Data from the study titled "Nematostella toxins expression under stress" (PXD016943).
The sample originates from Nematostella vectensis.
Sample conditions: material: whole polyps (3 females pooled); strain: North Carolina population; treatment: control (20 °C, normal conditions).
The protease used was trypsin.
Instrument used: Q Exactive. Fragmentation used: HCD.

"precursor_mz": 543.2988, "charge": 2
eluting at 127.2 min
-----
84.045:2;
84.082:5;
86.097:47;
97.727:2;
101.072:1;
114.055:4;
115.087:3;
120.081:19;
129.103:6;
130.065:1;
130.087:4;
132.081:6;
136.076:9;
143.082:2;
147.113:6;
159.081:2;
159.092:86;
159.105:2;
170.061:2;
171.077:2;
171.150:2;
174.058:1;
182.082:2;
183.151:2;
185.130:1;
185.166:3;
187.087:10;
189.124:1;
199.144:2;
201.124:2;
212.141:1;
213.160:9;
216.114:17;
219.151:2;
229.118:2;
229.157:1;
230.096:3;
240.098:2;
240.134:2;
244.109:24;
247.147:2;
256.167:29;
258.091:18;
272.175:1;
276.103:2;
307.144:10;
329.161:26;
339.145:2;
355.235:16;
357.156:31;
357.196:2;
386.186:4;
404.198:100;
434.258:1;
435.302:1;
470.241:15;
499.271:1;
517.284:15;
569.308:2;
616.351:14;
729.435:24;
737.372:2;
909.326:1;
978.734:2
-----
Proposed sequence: [Acetyl]-AGWIVIPC[Carbamidomethyl]K (0.99)
Bonds covered: 8 of 8
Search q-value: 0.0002
Source protein: BRO1 domain-containing protein (NEMVEDRAFT_v1g181204, A7RRP2)
Organism: Nematostella vectensis
Neutral mass: 1084.583 Da
Stretches of unproven order: none
Labelled peaks: 404.198 y3; 159.092 W immonium; 86.097 L/I immonium; 357.156 b3; 329.161 a3; 244.109 GW internal; 729.435 y6; 258.091 PC[Carbamidomethyl] internal; 216.114 GW-CO internal; 517.284 y4; 470.241 b4; 616.351 y5; 307.144 y2; 213.160 IV internal; 147.113 y1; 129.103 y1-H2O; 84.082 K-NH3 immonium; 386.186 y3-H2O; 130.087 y1-NH3; 114.055 b1; 185.166 IV-CO internal; 230.096 PC[Carbamidomethyl]-CO internal; 171.077 b2; 569.308 b5; 143.082 a2; 357.196 GWI internal; 339.145 b3-H2O; 499.271 y4-H2O